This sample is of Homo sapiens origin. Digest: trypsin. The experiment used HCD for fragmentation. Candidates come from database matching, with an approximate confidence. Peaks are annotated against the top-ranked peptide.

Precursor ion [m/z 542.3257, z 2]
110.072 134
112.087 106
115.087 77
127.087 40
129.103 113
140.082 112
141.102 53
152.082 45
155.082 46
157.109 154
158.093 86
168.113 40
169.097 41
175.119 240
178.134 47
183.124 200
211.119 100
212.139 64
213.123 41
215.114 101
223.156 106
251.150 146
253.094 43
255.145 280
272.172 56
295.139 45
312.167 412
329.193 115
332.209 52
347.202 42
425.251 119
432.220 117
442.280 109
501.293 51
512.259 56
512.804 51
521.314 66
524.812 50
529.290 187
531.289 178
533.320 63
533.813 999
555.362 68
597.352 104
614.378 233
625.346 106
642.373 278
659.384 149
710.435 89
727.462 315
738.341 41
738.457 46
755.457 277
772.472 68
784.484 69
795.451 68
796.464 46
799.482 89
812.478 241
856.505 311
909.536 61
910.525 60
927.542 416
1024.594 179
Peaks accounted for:
175.12	y_1
272.17	y_2
329.19	y_3
442.28	y_4
555.36	y_5
799.48	y_7
856.51	y_8
927.54	y_9
529.29	b_5
642.37	b_6
755.46	b_7
812.48	b_8
909.54	b_9
157.11	y_1-H2O
158.09	y_1-NH3
255.15	y_2-NH3
312.17	y_3-NH3
425.25	y_4-NH3
211.12	b_2-NH3
512.26	b_5-NH3
625.35	b_6-NH3
795.45	b_8-NH3
501.29	a_5
614.38	a_6
727.46	a_7
784.48	a_8
533.32	prec-H2O(2+)
533.81	prec-NH3(2+)
127.09	internal GP-CO
155.08	internal GP
112.09	immonium R-NH3
Ranked matches:
1. RAGPFILGPR [near certain, 99%]
Chemical formula: C50H82N16O11
Mass error: +1.8 ppm
Share of listed intensity explained: 68%
Protein match: Serine/threonine-protein kinase 40 (STK40, Q8N2I9)
Location: 31-40
Species: Homo sapiens
Precursor neutral mass: 1082.637 Da
Order not shown by the fragments: P4-F5